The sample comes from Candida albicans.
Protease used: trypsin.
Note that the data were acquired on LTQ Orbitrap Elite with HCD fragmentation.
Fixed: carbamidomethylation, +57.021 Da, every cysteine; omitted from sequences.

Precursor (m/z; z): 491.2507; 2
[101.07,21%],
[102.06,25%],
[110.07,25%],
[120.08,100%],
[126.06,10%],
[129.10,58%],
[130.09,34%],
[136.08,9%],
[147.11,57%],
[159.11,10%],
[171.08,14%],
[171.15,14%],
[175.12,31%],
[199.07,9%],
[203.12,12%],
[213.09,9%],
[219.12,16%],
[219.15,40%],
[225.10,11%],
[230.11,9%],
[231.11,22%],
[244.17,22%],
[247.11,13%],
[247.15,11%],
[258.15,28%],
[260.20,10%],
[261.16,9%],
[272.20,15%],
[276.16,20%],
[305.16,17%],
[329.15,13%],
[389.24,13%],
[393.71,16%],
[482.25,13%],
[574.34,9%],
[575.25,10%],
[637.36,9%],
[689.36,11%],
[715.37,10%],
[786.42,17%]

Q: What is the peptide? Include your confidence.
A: QSETFIEK
Match confidence: 98%

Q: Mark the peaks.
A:
  101.07 a1
  102.06 imm(E)
  120.08 imm(F)
  129.10 y1-H2O
  130.09 y1-NH3
  147.11 y1
  199.07 b2-NH3
  258.15 y2-H2O
  276.16 y2
  389.24 y3
  482.25 parent-H2O²⁺
  575.25 b5-H2O
  637.36 y5